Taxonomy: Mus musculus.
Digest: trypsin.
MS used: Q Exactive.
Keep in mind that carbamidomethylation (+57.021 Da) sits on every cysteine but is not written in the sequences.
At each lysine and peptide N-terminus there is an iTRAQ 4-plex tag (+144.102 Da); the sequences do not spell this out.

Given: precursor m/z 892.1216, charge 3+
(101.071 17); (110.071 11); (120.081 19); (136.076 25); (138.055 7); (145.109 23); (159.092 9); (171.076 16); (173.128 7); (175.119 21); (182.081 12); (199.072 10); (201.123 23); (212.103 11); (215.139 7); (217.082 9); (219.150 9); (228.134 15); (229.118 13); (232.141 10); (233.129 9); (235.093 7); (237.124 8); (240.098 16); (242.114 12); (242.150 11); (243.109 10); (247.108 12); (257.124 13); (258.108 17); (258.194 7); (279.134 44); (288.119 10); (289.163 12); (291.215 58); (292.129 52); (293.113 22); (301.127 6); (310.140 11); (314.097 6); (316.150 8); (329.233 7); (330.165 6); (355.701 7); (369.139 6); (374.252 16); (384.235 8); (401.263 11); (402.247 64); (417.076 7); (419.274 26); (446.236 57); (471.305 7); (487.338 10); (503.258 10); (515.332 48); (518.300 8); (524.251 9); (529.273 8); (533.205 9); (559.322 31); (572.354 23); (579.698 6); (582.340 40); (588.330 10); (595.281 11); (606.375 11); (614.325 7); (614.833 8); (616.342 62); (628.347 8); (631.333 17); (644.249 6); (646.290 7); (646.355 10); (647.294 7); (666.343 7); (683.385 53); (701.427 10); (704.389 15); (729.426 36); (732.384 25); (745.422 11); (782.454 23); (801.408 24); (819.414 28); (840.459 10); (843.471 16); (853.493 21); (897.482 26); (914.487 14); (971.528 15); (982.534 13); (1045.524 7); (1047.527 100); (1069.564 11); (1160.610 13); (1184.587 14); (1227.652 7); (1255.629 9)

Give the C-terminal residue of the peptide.
K, lysine.

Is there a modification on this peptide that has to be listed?
Modifications to report: none.

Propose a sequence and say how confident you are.
GSLLGCSIDITSAADSEAVTYQK
Match confidence: high, 99%

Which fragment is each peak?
{"y(1)": 291.215, "y(2)": 419.274, "y(3)": 582.340, "y(4)": 683.385, "y(5)": 782.454, "y(6)": 853.493, "y(7)": 982.534, "y(8)": 1069.564, "y(9)": 1184.587, "y(10)": 1255.629, "b(2)": 289.163, "b(3)": 402.247, "b(4)": 515.332, "b(5)": 572.354, "b(6)": 732.384, "b(7)": 819.414, "b(9)": 1047.527, "b(10)": 1160.610, "y(2)-H2O": 401.263, "b(3)-H2O": 384.235, "b(7)-H2O": 801.408, "b(8)-H2O": 914.487, "a(3)": 374.252, "a(4)": 487.338, "a(6)": 704.389, "internal AAD": 258.108, "internal SEA": 288.119, "internal SID": 316.150, "internal DIT": 330.165, "Imm-Q": 101.071, "Imm-Y": 136.076, "cleaved tag": 145.109}

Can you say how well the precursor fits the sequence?
We calculate m/z 892.1210, so the error is +0.7 ppm.

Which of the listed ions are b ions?
b2, b3, b4, b5, b6, b7, b9 and b10.